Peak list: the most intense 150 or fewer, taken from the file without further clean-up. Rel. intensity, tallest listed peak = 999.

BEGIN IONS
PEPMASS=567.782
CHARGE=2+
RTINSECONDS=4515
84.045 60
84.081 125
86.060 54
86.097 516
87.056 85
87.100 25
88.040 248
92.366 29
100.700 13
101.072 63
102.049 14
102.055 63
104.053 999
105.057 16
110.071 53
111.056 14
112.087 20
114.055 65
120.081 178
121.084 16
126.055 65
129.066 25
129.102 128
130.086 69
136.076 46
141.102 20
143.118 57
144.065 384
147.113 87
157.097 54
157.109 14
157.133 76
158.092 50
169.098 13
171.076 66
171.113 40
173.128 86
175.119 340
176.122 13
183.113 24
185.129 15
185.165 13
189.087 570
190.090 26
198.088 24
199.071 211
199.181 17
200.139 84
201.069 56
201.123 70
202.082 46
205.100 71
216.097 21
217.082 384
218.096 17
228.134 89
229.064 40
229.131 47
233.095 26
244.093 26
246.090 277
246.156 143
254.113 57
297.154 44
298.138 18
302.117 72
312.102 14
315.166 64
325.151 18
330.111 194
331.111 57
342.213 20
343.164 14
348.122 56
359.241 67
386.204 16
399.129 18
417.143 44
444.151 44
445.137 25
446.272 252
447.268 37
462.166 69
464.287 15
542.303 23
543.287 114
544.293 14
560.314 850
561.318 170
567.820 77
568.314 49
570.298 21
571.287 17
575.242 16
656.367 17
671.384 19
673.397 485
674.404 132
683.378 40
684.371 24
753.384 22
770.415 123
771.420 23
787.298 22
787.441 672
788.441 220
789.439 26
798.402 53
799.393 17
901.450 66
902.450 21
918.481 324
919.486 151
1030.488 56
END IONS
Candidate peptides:
#1 DTMNINSLAR (high, 99%)
Modifications: none; Molecular formula: C45H79N15O17S; Intensity explained: 77%; Cleavages seen: 8 of 9; Order not shown by the fragments: D1-T2
Marked peaks: 175.119 -> y1; 246.156 -> y2; 359.241 -> y3; 446.272 -> y4; 560.314 -> y5; 673.397 -> y6; 787.441 -> y7; 918.481 -> y8; 217.082 -> b2; 348.122 -> b3; 462.166 -> b4; 157.109 -> y1-18; 158.092 -> y1-17; 229.131 -> y2-17; 342.213 -> y3-17; 542.303 -> y5-18; 543.287 -> y5-17; 656.367 -> y6-17; 770.415 -> y7-17; 901.450 -> y8-17; 199.071 -> b2-18; 330.111 -> b3-18; 444.151 -> b4-18; 445.137 -> b4-17; 88.040 -> a1; 189.087 -> a2; 157.133 -> int. LA-28; 173.128 -> int. SL-28; 183.113 -> int. SL-18; 185.129 -> int. LA; 200.139 -> int. NI-28; 201.123 -> int. SL; 202.082 -> int. NS; 205.100 -> int. TM-28; 218.096 -> int. MN-28; 228.134 -> int. NI; 233.095 -> int. TM; 246.090 -> int. MN; 297.154 -> int. INS-18; 315.166 -> int. INS; 386.204 -> int. NSLA; 86.097 -> Imm-L/I; 87.056 -> Imm-N; 104.053 -> Imm-M; 112.087 -> Imm-R-17; 87.100 -> Imm-L/I iso1; 105.057 -> Imm-M iso1; 176.122 -> y1 iso1; 190.090 -> a2 iso1; 331.111 -> b3-18 iso1; 544.293 -> y5-17 iso1; 561.318 -> y5 iso1; 674.404 -> y6 iso1; 771.420 -> y7-17 iso1; 788.441 -> y7 iso1; 789.439 -> y7 iso2; 902.450 -> y8-17 iso1; 919.486 -> y8 iso1

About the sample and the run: Origin (species): Glycine max. Recorded for this sample: material: leaf; setting: growth chamber, vermiculite; time: 28 days after planting. Peptides were generated by digestion with trypsin. MS/MS acquired on Q Exactive HF.